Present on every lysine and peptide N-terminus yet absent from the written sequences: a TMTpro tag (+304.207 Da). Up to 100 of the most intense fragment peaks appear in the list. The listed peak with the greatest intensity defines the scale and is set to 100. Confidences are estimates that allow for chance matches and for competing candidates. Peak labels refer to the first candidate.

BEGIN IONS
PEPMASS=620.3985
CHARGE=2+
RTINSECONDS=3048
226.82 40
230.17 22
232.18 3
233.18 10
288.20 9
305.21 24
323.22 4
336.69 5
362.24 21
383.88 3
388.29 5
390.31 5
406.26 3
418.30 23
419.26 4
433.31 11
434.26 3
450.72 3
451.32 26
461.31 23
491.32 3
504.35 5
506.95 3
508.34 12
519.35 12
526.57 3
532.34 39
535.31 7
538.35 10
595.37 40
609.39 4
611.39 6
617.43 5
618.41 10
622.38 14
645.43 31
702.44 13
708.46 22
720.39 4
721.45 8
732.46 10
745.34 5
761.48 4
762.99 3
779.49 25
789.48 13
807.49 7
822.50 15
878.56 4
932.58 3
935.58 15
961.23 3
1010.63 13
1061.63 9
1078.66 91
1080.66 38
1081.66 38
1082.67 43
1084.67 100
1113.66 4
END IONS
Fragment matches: y1 = 451.32, y2 = 538.35, y3 = 595.37, y4 = 708.46, y5 = 779.49, y6 = 878.56, b1 = 362.24, b2 = 461.31, b3 = 532.34, b4 = 645.43, b5 = 702.44, b6 = 789.48, y5-H2O = 761.48, a2 = 433.31, a3 = 504.35, a4 = 617.43, p-H2O^2 = 611.39, tag ion = 305.21
Peptide: GVALGSK
Conf.: strong, 95%
Modified residues: only the fixed ones
Formula: C43[13C]14H100N10[15N]4O15
Precursor error: -1.5 ppm
Measured neutral mass: 1238.782 Da

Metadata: Origin (species): Bdellovibrio bacteriovorus HD100. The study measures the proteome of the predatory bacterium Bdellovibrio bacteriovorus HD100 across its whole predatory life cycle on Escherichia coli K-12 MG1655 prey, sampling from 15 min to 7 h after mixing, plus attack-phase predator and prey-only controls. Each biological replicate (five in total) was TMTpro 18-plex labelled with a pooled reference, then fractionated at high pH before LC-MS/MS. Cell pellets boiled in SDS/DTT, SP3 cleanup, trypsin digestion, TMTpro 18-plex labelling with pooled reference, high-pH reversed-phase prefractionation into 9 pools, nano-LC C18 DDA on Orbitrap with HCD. Conditions of this sample: strain: HD100 and K-12 MG1655; material: cell pellet; genotype: wild type; medium: Ca/HEPES buffer. Enzyme used for proteolysis: trypsin. What were the spectra measured on? Orbitrap Fusion Lumos.